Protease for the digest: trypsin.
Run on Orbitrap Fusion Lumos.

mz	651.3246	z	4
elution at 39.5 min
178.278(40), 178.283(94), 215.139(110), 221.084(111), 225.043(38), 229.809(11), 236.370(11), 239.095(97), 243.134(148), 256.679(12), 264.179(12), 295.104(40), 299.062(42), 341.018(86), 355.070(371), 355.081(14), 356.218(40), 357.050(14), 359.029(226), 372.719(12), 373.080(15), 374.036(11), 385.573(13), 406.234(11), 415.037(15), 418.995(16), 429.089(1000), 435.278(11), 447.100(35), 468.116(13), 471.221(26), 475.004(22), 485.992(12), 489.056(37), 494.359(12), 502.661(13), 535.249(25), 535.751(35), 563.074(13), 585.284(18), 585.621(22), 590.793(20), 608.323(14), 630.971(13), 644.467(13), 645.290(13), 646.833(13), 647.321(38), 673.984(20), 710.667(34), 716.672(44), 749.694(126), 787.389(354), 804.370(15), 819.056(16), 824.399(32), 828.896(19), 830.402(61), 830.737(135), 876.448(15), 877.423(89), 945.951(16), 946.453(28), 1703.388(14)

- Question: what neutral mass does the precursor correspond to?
  With 1.00728 as the proton mass, (m/z − 1.00728) × 4 = 2601.269 Da.

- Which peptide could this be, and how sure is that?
  1. LELVQEHPPVYLDGAHNEEGVEK 0.99

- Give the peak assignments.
  a2 at 215.139; b2 at 243.134; b3 at 356.218; y8++ at 471.221; y10++ at 535.249; y16+++ at 585.284; y16+++ isotope at 585.621; y21++++ at 590.793; y17+++ at 630.971; y18+++ at 673.984; y19+++ at 716.672; y20+++ at 749.694; y21+++ at 787.389; y7 at 804.370; y15++ at 828.896; y22+++ at 830.402; y22+++ isotope at 830.737; y16++ at 877.423; y17++ at 945.951; y17++ isotope at 946.453